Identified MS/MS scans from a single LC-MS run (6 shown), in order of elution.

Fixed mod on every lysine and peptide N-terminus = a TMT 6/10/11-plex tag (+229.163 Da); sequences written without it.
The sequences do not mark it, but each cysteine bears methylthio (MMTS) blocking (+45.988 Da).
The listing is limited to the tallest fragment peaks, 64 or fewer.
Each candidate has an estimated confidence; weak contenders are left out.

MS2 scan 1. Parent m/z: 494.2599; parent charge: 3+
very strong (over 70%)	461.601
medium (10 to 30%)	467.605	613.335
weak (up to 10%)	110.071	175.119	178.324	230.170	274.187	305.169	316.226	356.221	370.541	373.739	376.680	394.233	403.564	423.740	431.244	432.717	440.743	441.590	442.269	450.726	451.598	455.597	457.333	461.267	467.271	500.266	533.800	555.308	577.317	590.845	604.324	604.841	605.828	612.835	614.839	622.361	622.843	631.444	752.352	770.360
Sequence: SNS[Phospho]HDKVR
Match confidence: confident
Competing matches: none
Annotated peaks:
175.119: y(1)+
274.187: y(2)+
631.444: y(3)+
316.226: y(3)++
373.739: y(4)++
442.269: y(5)++
431.244: b(2)+
533.800: y(7)-H3PO4++
500.266: b(3)-H3PO4+
752.352: b(5)-H3PO4+
376.680: b(5)-H3PO4++
555.308: b(6)-H3PO4++
604.841: b(7)-H3PO4++
461.601: parent-H3PO4+++
457.333: int. KV
110.071: H immonium
230.170: intact tag

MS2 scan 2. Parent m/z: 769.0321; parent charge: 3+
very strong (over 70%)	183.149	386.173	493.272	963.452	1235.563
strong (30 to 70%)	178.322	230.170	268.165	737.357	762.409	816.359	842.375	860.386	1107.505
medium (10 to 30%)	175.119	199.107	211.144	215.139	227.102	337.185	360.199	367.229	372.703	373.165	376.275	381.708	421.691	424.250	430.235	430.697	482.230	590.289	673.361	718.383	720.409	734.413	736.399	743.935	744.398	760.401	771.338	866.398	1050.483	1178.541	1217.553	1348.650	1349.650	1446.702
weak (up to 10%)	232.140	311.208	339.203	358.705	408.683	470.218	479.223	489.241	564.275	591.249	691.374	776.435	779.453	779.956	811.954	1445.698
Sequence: HGS[Phospho]PTAPIGAGSPEFTEQGR
Match confidence: confident
Competing matches: none
Annotated peaks:
175.119: y(1)+
232.140: y(2)+
360.199: y(3)+
489.241: y(4)+
590.289: y(5)+
737.357: y(6)+
866.398: y(7)+
963.452: y(8)+
482.230: y(8)++
1050.483: y(9)+
1107.505: y(10)+
1178.541: y(11)+
1235.563: y(12)+
1348.650: y(13)+
1445.698: y(14)+
367.229: b(1)+
424.250: b(2)+
591.249: b(3)+
860.386: b(6)+
430.697: b(6)++
479.223: b(7)++
564.275: b(9)++
1217.553: y(12)-H2O+
493.272: b(3)-H3PO4+
691.374: b(5)-H3PO4+
771.338: b(5)-H2O+
386.173: b(5)-H2O++
762.409: b(6)-H3PO4+
842.375: b(6)-H2O+
381.708: b(6)-H3PO4++
421.691: b(6)-H2O++
430.235: b(7)-H3PO4++
470.218: b(7)-H2O++
183.149: int. PI-CO
199.107: int. PT
211.144: int. PI
227.102: int. PE
268.165: int. PIG
339.203: int. APIG
230.170: intact tag
1349.650: y(13)+ isotope

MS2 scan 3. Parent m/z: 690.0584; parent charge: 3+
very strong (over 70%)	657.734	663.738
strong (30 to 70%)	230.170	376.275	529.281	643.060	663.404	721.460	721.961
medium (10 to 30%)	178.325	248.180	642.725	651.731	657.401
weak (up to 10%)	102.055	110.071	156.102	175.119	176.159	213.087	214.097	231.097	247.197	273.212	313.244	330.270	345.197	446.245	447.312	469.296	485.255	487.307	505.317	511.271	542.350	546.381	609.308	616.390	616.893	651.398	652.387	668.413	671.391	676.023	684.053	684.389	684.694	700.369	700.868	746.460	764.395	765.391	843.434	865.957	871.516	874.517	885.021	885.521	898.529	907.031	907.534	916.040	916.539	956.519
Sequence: DTT[Phospho]PIKQAEGIK
Match confidence: confident
Competing matches: none
Annotated peaks:
376.275: y(1)+
546.381: y(3)+
746.460: y(5)+
874.517: y(6)+
616.390: y(7)++
721.460: y(9)++
345.197: b(1)+
446.245: b(2)+
529.281: b(3)-H3PO4+
657.401: parent-H3PO4+++
684.053: parent-H2O+++
684.389: parent-NH3+++
102.055: E immonium
230.170: intact tag
616.893: y(7)++ isotope
721.961: y(9)++ isotope

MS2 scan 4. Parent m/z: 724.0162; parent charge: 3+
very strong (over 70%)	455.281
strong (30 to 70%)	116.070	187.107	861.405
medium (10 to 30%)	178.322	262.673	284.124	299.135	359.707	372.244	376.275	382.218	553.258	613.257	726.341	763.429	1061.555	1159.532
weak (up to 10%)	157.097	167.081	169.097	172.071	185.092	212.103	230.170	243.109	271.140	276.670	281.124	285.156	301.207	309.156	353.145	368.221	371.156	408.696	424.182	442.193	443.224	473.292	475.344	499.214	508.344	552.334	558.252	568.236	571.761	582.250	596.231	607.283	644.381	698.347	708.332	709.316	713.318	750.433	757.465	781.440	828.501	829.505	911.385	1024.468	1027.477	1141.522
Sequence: AAT[Phospho]PPNPSNPADSAGNLVAP
Match confidence: probable
Competing matches: none
Annotated peaks:
116.070: y(1)+
187.107: y(2)+
301.207: b(1)+
372.244: b(2)+
553.258: b(3)+
861.405: b(6)+
1159.532: b(9)+
169.097: y(2)-H2O+
455.281: b(3)-H3PO4+
552.334: b(4)-H3PO4+
763.429: b(6)-H3PO4+
1027.477: b(8)-H2O+
1061.555: b(9)-H3PO4+
1141.522: b(9)-H2O+
157.097: int. PS-CO
167.081: int. PS-H2O
172.071: int. GN
185.092: int. PS
212.103: int. PN
243.109: int. AGN
281.124: int. NPS-H2O
284.124: int. PAD
285.156: int. GNL
299.135: int. NPS
309.156: int. PPN
371.156: int. PADS
442.193: int. PADSA
499.214: int. PADSAG
582.250: int. PSNPAD
607.283: int. PPNPSN
230.170: intact tag

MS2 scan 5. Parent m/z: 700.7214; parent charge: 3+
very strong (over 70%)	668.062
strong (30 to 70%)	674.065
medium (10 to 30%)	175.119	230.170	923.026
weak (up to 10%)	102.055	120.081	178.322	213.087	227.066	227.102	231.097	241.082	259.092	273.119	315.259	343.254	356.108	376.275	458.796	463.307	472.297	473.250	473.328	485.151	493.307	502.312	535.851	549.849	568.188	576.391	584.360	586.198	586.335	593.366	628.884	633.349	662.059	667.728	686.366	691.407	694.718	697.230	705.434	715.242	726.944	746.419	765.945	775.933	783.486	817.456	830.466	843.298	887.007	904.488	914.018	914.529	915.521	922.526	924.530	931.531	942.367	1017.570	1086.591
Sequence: IESKS[Phospho]ISAPVIFDR
Match confidence: probable
Competing matches: none
Annotated peaks:
175.119: y(1)+
746.419: y(6)+
817.456: y(7)+
904.488: y(8)+
1017.570: y(9)+
343.254: b(1)+
472.297: b(2)+
458.796: b(4)++
775.933: b(10)++
273.119: y(2)-NH3+
1086.591: y(10)-H3PO4+
765.945: y(12)-H3PO4++
830.466: y(13)-H3PO4++
493.307: b(5)-H3PO4++
549.849: b(6)-H3PO4++
593.366: b(7)-H3PO4++
633.349: b(7)-H2O++
628.884: b(8)-H3PO4++
726.944: b(10)-H3PO4++
783.486: b(11)-H3PO4++
914.529: b(13)-H3PO4++
315.259: a(1)+
668.062: parent-H3PO4+++
694.718: parent-H2O+++
102.055: E immonium
120.081: F immonium
230.170: intact tag

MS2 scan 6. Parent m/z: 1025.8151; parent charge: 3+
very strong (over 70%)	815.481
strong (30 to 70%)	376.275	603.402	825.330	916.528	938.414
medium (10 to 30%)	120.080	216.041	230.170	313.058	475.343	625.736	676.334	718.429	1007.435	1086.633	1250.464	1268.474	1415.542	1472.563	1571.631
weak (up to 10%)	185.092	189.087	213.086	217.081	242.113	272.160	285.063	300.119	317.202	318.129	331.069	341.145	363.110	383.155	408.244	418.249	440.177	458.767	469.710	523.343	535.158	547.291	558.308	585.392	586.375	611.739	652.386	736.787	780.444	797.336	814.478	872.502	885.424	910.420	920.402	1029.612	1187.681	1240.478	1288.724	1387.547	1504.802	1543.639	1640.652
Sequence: STEECLSY[Phospho]FGVSETTGLTPDQVK
Match confidence: probable
Competing matches: none
Annotated peaks:
376.275: y(1)+
475.343: y(2)+
603.402: y(3)+
718.429: y(4)+
815.481: y(5)+
408.244: y(5)++
916.528: y(6)+
458.767: y(6)++
1029.612: y(7)+
1086.633: y(8)+
1187.681: y(9)+
1288.724: y(10)+
1504.802: y(12)+
317.202: b(1)+
418.249: b(2)+
547.291: b(3)+
676.334: b(4)+
825.330: b(5)+
938.414: b(6)+
1268.474: b(8)+
1415.542: b(9)+
1472.563: b(10)+
1571.631: b(11)+
585.392: y(3)-H2O+
586.375: y(3)-NH3+
920.402: b(6)-H2O+
1007.435: b(7)-H2O+
1250.464: b(8)-H2O+
1640.652: b(12)-H2O+
797.336: a(5)+
910.420: a(6)+
1240.478: a(8)+
1387.547: a(9)+
1543.639: a(11)+
185.092: int. PD-CO
189.087: int. SE-CO
213.086: int. PD
217.081: int. SE
272.160: int. TGL
300.119: int. SET-H2O
313.058: int. SY[Phospho]-H2O
318.129: int. SET
331.069: int. SY[Phospho]
341.145: int. PDQ
535.158: int. SY[Phospho]FG
120.080: F immonium
216.041: Y(ph) immonium
230.170: intact tag

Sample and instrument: The sample is from Mus musculus. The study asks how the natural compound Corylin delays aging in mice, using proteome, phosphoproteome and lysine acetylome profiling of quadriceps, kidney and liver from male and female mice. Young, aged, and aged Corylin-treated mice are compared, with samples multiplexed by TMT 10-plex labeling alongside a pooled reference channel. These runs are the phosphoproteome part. Protease for the digest: trypsin. Analysis was carried out on Orbitrap Fusion Lumos.